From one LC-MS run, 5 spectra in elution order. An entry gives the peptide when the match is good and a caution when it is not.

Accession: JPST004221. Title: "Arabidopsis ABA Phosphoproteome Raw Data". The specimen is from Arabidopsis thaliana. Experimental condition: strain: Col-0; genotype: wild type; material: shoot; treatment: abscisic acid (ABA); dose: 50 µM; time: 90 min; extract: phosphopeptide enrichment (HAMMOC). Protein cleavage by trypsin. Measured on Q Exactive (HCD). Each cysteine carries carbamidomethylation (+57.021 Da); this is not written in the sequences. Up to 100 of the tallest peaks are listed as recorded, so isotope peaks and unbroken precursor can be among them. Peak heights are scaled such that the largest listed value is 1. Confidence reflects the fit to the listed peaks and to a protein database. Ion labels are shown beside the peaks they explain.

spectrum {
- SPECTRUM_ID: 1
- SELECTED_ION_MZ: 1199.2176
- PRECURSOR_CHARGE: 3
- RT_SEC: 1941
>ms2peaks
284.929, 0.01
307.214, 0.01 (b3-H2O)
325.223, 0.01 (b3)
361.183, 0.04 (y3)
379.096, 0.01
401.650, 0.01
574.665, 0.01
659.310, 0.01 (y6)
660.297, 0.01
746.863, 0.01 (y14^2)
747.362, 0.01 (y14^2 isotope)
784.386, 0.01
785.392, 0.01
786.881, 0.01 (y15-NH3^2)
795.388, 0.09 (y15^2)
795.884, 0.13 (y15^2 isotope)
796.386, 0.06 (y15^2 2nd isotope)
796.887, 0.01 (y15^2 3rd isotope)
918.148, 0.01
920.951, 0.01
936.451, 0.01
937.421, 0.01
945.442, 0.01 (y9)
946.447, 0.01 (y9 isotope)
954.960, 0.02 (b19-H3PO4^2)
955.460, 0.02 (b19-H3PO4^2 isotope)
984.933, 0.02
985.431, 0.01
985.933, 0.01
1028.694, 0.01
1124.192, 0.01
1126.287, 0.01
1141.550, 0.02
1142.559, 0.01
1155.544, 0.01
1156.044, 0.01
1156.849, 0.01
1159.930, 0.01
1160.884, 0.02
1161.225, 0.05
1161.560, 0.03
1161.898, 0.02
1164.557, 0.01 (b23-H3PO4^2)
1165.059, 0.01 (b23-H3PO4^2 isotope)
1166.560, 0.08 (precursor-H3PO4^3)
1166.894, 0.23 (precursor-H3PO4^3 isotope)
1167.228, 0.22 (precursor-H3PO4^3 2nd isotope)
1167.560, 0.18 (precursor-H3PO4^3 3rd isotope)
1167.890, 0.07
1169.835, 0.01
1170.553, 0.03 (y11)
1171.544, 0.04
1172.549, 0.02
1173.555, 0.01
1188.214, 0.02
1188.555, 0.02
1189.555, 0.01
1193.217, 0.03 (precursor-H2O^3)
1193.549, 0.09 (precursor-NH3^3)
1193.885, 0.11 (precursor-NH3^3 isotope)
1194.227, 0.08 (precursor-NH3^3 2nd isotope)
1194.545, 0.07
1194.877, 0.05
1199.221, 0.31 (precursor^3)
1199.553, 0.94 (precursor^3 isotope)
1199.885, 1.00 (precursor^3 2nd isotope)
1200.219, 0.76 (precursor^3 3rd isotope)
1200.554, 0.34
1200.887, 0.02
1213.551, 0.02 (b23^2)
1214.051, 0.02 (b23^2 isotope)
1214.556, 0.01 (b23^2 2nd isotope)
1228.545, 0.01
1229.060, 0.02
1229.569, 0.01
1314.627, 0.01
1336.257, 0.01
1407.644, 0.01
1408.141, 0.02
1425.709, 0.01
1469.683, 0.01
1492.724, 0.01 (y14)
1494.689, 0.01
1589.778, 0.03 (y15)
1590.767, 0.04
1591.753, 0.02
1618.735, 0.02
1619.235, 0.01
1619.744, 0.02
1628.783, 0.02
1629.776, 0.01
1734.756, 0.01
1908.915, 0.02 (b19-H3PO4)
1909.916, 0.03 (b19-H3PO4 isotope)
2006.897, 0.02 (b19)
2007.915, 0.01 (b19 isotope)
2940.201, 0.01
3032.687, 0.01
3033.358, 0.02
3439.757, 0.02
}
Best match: KPVQS[Phospho]EN[Deamidated]GSVNGNTSKPNSPPPQPQSQAPSNGER
Chance of being right: 30%
Alternative assignments: KPVQS[Phospho]ENGSVN[Deamidated]GNTSKPNSPPPQPQSQAPSNGER (prob. 25%)

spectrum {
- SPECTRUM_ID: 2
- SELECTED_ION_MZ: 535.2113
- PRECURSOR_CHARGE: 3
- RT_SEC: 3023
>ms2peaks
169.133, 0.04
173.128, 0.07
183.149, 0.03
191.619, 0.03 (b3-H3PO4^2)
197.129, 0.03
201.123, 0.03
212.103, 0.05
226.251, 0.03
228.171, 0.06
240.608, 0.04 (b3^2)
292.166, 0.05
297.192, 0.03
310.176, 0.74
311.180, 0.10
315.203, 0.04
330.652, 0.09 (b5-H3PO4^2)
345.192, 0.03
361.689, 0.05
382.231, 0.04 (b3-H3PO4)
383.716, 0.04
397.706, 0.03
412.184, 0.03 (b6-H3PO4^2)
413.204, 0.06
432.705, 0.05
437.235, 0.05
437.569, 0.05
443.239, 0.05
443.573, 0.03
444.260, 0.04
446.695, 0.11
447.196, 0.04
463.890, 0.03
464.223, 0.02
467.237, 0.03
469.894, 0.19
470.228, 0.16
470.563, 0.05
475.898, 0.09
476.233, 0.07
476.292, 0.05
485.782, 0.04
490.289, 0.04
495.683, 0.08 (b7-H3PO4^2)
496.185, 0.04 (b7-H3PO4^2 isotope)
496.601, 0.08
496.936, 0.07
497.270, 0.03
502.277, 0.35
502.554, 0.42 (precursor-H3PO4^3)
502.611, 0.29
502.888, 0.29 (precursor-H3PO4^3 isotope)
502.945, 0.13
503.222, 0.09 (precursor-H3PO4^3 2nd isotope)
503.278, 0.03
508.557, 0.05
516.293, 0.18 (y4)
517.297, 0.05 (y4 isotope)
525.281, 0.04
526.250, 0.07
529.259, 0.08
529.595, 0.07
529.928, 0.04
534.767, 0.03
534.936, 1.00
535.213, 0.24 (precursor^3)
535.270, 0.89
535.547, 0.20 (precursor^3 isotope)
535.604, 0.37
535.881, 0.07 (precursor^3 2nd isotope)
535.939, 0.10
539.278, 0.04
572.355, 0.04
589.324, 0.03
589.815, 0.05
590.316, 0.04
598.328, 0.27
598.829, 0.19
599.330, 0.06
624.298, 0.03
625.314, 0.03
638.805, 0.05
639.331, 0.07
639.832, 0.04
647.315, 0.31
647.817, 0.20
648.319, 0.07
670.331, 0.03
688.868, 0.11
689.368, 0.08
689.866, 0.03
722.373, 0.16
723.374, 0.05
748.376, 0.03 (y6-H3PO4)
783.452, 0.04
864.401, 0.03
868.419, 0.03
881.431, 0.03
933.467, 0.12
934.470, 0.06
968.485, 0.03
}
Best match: RRS[Phospho]PT[Phospho]YS[Phospho]PPFR
Chance of being right: 60%

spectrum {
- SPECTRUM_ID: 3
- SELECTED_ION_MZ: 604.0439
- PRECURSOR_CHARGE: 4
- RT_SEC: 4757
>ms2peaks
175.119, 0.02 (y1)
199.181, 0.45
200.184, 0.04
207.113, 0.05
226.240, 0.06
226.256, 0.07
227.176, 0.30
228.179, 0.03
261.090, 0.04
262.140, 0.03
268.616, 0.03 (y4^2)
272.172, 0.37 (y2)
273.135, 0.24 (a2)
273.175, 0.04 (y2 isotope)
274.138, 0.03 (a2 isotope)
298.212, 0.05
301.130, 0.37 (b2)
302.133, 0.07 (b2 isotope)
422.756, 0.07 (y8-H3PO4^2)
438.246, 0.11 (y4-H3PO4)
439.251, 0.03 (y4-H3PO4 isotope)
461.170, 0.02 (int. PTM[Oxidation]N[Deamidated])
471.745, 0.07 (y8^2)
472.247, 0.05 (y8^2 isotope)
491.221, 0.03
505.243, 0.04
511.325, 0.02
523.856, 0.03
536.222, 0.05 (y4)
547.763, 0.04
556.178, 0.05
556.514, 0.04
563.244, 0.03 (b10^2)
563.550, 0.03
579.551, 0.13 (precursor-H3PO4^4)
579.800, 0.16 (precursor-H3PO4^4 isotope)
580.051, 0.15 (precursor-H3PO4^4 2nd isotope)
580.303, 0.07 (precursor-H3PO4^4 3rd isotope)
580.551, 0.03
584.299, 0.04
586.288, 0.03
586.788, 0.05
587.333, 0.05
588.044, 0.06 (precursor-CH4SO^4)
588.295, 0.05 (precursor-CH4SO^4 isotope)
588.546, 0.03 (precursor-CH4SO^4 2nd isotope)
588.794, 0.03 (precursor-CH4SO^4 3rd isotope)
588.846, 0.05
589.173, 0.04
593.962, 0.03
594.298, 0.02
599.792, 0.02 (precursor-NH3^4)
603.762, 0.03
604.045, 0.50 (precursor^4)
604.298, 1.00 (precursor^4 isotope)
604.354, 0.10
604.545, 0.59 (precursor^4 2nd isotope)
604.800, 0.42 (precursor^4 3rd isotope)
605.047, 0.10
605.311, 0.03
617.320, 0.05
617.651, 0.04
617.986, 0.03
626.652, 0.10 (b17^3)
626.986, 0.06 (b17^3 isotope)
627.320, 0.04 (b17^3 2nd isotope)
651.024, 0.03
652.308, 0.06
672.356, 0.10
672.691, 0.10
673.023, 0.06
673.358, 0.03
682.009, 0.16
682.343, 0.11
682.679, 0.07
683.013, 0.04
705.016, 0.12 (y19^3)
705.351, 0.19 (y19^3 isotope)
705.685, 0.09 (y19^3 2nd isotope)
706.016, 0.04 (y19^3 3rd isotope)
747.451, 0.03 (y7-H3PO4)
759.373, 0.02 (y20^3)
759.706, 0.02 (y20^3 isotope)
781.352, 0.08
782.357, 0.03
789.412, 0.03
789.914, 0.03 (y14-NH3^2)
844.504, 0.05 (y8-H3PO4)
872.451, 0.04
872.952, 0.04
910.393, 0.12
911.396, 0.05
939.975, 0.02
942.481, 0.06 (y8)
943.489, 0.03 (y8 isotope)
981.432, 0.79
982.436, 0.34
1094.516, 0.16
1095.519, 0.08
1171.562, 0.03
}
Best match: HYPTM[Oxidation]N[Deamidated]GVAHAFKPPLVPS[Phospho]PR
Chance of being right: 90%
Error: +0.6 ppm
Residues the ladder does not order: P3-H10, A11-K13, P14-V17, P18-S19

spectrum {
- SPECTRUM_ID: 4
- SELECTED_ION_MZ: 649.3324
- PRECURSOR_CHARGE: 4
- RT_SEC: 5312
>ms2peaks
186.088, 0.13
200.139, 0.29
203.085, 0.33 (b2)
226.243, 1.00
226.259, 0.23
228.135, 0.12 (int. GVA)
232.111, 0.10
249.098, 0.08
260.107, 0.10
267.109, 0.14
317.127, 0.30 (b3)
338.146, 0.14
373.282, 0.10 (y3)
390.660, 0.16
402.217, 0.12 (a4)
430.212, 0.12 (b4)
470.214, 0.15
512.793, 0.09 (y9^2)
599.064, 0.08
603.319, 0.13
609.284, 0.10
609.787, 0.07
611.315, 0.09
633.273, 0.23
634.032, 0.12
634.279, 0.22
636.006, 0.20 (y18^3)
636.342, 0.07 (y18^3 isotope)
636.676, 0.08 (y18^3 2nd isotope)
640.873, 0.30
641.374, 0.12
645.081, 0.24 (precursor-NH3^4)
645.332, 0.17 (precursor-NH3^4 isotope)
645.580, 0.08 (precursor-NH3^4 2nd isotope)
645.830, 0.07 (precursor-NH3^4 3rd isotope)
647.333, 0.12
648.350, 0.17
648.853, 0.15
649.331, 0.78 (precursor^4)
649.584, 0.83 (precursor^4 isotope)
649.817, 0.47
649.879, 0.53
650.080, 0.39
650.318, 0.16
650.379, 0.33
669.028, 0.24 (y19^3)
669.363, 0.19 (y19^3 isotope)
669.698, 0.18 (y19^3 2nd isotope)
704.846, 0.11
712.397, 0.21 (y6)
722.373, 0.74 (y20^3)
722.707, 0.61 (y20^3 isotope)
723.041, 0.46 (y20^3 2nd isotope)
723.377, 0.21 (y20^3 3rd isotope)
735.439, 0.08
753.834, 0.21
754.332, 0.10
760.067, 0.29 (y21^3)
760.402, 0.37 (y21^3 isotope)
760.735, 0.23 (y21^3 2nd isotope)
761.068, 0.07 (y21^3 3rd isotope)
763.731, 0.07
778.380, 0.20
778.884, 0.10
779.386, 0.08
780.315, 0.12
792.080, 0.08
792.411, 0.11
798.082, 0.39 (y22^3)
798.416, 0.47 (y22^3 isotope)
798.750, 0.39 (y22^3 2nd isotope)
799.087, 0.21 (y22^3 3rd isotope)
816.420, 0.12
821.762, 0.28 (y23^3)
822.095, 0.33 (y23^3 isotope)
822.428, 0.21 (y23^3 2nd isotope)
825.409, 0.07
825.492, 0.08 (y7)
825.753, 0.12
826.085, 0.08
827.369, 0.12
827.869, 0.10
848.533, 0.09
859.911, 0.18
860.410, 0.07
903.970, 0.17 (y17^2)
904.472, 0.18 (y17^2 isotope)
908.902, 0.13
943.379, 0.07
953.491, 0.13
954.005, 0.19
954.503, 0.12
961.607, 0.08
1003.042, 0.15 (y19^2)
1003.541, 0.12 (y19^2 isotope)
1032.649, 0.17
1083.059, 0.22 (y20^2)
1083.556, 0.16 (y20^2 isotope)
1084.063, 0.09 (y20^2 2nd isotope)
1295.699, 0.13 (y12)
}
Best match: MANLCVVSSHTVN[Deamidated]GVAQLHSDILK
Chance of being right: 99%
Error: +0.5 ppm
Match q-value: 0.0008
Residues the ladder does not order: S8-V12, N13-V15, A16-Q17, H19-D21, I22-K24

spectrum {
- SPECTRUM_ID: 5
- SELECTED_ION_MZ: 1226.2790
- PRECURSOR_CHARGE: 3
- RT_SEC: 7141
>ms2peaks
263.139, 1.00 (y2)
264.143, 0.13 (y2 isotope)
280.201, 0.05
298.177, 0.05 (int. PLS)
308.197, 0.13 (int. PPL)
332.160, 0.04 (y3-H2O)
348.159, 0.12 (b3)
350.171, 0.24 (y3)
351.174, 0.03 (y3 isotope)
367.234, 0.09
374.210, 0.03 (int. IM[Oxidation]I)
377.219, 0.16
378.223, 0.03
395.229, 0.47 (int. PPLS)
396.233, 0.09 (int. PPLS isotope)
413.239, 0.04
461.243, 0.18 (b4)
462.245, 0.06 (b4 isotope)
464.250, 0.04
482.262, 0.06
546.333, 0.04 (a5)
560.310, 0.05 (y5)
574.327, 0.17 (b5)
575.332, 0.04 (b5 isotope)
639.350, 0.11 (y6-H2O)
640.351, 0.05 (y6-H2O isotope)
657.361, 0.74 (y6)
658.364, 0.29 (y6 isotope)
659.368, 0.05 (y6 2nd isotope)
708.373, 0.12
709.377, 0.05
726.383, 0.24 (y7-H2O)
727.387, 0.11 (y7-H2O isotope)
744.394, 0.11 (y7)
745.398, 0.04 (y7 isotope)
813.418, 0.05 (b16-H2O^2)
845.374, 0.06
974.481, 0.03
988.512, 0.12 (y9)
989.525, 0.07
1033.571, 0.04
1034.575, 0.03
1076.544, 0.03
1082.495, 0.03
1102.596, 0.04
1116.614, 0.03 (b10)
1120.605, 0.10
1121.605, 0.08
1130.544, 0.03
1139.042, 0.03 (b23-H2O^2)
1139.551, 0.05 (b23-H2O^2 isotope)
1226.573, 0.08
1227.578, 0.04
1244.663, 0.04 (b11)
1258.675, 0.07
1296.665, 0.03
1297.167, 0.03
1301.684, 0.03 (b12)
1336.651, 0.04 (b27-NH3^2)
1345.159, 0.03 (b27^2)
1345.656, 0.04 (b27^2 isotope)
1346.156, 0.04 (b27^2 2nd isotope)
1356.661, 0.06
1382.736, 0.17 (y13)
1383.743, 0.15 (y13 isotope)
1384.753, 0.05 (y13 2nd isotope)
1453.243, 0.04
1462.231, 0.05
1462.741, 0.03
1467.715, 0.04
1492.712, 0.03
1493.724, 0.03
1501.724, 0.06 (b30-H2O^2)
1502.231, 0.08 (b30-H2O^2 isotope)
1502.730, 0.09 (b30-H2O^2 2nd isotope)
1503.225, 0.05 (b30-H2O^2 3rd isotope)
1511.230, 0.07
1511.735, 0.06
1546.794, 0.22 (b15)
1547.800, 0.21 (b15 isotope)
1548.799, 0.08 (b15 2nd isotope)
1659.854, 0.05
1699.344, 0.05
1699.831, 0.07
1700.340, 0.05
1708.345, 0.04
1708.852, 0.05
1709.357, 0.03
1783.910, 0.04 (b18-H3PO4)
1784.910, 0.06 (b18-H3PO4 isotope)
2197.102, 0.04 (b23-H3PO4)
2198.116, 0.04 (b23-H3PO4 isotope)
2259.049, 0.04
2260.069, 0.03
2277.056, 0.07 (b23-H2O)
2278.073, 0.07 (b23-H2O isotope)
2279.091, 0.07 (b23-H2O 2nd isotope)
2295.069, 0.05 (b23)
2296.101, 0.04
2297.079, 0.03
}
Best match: SIM[Oxidation]IIKPPGYQGSSAPAS[Phospho]PAGSTPPLSPFSPPLSPF
Chance of being right: 98%
Error: +5.9 ppm
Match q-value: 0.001
Cleavage: one end was not made by the enzyme
Residues the ladder does not order: S1-M3, K6-Y10, S13-A15, P16-T23, P24-S27, P28-F29, P32-L33, P35-F36